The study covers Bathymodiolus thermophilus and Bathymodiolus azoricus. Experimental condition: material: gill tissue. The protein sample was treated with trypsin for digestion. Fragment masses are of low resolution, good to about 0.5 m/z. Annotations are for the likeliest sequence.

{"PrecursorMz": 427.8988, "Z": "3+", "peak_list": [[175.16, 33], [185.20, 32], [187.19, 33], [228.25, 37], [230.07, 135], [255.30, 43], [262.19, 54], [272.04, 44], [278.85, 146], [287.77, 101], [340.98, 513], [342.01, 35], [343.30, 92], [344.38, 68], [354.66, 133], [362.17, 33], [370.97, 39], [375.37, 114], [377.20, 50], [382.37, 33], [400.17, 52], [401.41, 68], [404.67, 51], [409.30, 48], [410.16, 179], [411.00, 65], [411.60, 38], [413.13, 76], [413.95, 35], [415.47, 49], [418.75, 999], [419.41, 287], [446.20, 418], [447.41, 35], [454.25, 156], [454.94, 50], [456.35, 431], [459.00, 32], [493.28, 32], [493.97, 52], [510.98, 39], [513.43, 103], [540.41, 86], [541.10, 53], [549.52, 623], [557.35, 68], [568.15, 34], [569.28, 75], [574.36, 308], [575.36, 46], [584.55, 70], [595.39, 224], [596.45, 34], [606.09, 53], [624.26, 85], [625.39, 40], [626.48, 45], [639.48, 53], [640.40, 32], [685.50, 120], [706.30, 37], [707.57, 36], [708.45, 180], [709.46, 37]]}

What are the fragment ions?
262.19 -> y(2) +DK, 375.37 -> y(3) +I, 446.20 -> y(4) +A, 574.36 -> y(5) +Q, 287.77 -> y(5)++, 549.52 -> y(10)++, 185.20 -> b(2) +AL, 595.39 -> b(6), 708.45 -> b(7) +I, 354.66 -> b(7)++, 418.75 -> b(8)++ +Q, 454.25 -> b(9)++ +A, 540.41 -> y(10)-H2O++, 575.36 -> y(5) iso1, 596.45 -> b(6) iso1, 709.46 -> b(7) iso1

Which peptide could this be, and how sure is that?
ALDHSAIQAIDK - 99%

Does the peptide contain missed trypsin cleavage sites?
None.

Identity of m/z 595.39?
The peak at m/z 595.39 comes from b(6), that is, the first 6 residues (ALDHSA), charge 1+.

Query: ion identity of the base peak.
m/z 418.75, ion b(8)++, the first 8 residues (ALDHSAIQ), charge 2+.